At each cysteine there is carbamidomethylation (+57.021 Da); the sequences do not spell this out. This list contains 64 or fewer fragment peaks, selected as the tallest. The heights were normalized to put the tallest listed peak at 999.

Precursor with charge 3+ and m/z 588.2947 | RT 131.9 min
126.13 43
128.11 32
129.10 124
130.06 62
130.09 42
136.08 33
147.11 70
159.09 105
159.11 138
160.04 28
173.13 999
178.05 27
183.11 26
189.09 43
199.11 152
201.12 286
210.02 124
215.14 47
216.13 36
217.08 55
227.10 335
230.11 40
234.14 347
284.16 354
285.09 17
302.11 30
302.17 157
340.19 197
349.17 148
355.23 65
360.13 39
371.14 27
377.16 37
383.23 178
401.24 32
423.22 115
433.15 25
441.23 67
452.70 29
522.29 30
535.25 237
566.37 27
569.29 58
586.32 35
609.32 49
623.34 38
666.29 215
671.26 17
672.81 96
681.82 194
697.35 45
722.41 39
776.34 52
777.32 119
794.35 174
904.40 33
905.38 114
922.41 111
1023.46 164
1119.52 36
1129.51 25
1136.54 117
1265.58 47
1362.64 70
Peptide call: SLTVPELTQQMWDSK
Est. probability: 0.99
Could also be: n/a
Mods: none; Formula: C77H123N19O26S; Monoisotopic mass: 1761.8607 Da; Precursor error: +0.9 ppm; Bonds covered: 13 of 14; Stretches of unproven order: S1-L2
Ions assigned: {"129.10": "y1-H2O", "130.09": "y1-NH3", "147.11": "y1", "159.09": "immonium W", "173.13": "a2", "183.11": "b2-H2O", "199.11": "internal PE-CO", "201.12": "b2", "215.14": "internal LT", "216.13": "y2-H2O", "227.10": "internal PE", "230.11": "internal TQ", "234.14": "y2", "284.16": "b3-H2O", "302.11": "internal WD", "302.17": "b3", "340.19": "internal PEL", "349.17": "y3", "383.23": "b4-H2O", "401.24": "b4", "433.15": "internal MWD", "441.23": "internal PELT", "452.70": "y7-H2O^2", "535.25": "y4", "569.29": "internal PELTQ", "609.32": "b6-H2O", "666.29": "y5", "672.81": "y11-H2O^2", "681.82": "y11^2", "697.35": "internal PELTQQ", "722.41": "b7-H2O", "776.34": "y6-H2O", "777.32": "y6-NH3", "794.35": "y6", "904.40": "y7-H2O", "905.38": "y7-NH3", "922.41": "y7", "1023.46": "y8", "1136.54": "y9", "1265.58": "y10", "1362.64": "y11"}

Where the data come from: The sample originates from Arabidopsis thaliana. Conditions of this sample: strain: Col-0; material: flower buds. enzyme=trypsin. Spectrometer: Q Exactive.